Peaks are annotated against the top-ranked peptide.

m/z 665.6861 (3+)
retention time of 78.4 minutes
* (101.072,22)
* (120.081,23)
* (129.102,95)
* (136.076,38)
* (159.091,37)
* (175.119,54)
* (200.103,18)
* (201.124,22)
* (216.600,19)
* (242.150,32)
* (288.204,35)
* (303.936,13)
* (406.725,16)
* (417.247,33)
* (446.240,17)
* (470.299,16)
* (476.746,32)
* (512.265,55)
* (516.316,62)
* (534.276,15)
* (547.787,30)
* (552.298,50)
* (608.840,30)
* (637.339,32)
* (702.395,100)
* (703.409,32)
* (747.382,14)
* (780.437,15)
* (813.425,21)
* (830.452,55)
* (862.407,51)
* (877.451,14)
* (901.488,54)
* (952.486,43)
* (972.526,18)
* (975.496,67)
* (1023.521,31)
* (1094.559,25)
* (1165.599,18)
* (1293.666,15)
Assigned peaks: 101.072 -> imm(Q) | 159.091 -> imm(W) | 175.119 -> y1 | 200.103 -> internal AQ | 242.150 -> b2 | 288.204 -> y2 | 406.725 -> y6-H2O++ | 417.247 -> y3 | 476.746 -> b9++ | 512.265 -> b10++ | 516.316 -> y4 | 547.787 -> b11++ | 702.395 -> y5 | 780.437 -> b7 | 813.425 -> y6-NH3 | 830.452 -> y6 | 877.451 -> y16++ | 901.488 -> y7 | 952.486 -> b9 | 972.526 -> y8 | 1023.521 -> b10 | 1094.559 -> b11 | 1165.599 -> b12 | 1293.666 -> b13
Assignment: LQVRPADGDAAAQWVEIR (99%)
Mods: none | Formula: C87H139N27O27 | Calculated monoisotopic mass: 1994.0334 Da | Mass error: +1.6 ppm | Matched intensity: 61% | Bond coverage: 11 of 17 | From protein: D-aminoacyl-tRNA deacylase 2 (Dtd2, Q8BHA3) | Location: 22-39 | Protein's organism: Mus musculus | Measured neutral mass: 1994.036 Da
Looks chimeric with: DLKLDNVMLDR, 2+, precursor 666.35. Ions: 470.299 -> b4 | 747.382 -> y6 | 862.407 -> y7 | 975.496 -> y8

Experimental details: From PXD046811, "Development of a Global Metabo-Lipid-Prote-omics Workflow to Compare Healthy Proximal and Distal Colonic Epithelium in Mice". Origin (species): Mus musculus. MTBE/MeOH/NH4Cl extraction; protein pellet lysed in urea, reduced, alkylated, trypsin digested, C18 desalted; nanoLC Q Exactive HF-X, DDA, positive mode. Recorded for this sample: genotype: wild type; health: healthy. The protease here was trypsin. How were the spectra acquired? On Q Exactive HF-X, using HCD.